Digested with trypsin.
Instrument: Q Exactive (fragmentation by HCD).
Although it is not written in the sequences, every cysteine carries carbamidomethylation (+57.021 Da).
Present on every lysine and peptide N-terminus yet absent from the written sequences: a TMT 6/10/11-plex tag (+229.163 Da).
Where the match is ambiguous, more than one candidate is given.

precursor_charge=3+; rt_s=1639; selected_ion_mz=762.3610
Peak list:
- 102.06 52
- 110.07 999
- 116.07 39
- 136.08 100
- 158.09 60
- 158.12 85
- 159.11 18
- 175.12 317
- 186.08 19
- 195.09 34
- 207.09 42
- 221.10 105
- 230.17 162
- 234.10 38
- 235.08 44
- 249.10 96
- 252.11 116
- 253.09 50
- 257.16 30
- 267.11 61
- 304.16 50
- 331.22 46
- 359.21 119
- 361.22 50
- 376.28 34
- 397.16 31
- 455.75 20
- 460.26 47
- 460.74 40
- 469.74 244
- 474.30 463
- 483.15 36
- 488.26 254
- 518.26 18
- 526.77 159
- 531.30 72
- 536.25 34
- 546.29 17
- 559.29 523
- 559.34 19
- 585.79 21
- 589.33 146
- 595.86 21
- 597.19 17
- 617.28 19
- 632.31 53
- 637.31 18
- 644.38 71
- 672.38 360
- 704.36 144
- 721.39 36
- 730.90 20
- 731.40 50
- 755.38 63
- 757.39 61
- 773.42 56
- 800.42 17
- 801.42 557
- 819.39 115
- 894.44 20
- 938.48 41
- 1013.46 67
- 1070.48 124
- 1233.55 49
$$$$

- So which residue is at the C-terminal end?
  Arginine (R)

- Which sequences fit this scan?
  EEAIEHNYGGHDDDLSVR (almost certain, 99%)

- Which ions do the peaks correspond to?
    110.07 immonium H
  801.42 b5
  559.29 b3
  474.30 y4
  672.38 b4
  175.12 y1
  488.26 b2
  469.74 b6^2
  230.17 cleaved tag
  526.77 b7^2
  589.33 y5
  704.36 y6
  1070.48 y10
  359.21 b1
  252.11 internal HN
  819.39 y7
  136.08 immonium Y
  249.10 internal EH-H2O
  531.30 a3
  644.38 a4
  1013.46 y9
  267.11 internal EH
  158.09 y1-NH3
  773.42 a5
  102.06 immonium E
  361.22 y3
  253.09 internal HD
  1233.55 y11
  460.26 a2
  331.22 a1
  938.48 b6
  460.74 b6-H2O^2
  483.15 internal HDDD
  195.09 internal GH
  257.16 y2-NH3
  617.28 y11^2

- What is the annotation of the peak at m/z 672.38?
  m/z 672.38 is assigned as b4, that is, the first 4 residues (EEAI), charge 1+.

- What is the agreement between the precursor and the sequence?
  Computed m/z 762.3592, giving +2.3 ppm error.

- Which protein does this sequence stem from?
  Ubiquitin carboxyl-terminal hydrolase 7 (Usp7, Q6A4J8), residues 492 to 509.

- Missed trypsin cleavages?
  Missed sites: 0.